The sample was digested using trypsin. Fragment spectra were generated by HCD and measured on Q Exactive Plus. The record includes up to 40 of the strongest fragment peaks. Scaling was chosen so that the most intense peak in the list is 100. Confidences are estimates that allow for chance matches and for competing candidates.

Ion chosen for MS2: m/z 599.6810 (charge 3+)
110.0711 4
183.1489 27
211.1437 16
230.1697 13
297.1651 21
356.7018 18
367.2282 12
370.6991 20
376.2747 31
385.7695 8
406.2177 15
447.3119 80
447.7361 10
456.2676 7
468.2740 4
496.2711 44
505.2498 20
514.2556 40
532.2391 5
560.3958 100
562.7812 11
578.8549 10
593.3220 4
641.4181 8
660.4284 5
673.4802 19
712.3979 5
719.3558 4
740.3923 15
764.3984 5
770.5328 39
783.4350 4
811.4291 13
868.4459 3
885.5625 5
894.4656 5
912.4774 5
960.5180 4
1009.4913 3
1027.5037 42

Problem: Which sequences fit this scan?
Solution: {"[TMT6plex]-HEPFATDPIIAK[TMT6plex]": 0.99}

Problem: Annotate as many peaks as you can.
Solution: 110.0711 -> immonium H, 183.1489 -> int. PI-CO, 211.1437 -> int. PI, 230.1697 -> cleaved tag, 297.1651 -> b3 2+, 367.2282 -> b1, 370.6991 -> b4 2+, 376.2747 -> y1, 385.7695 -> y5 2+, 406.2177 -> b5 2+, 447.3119 -> y2, 447.7361 -> b6-H2O 2+, 468.2740 -> a2, 496.2711 -> b2, 505.2498 -> b7-H2O 2+, 514.2556 -> b7 2+, 532.2391 -> int. PFATD, 560.3958 -> y3, 562.7812 -> b8 2+, 593.3220 -> b3, 673.4802 -> y4, 712.3979 -> a4, 740.3923 -> b4, 770.5328 -> y5, 783.4350 -> a5, 811.4291 -> b5, 885.5625 -> y6, 894.4656 -> b6-H2O, 912.4774 -> b6, 1009.4913 -> b7-H2O, 1027.5037 -> b7

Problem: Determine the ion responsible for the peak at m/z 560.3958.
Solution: m/z 560.3958 is due to y3, that is, the last 3 residues (IAK), charge 1+.

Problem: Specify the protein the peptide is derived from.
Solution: Dienelactone hydrolase domain-containing protein (CTHT_0022020, G0S3Z9, Chaetomium thermophilum), residues 135 to 146.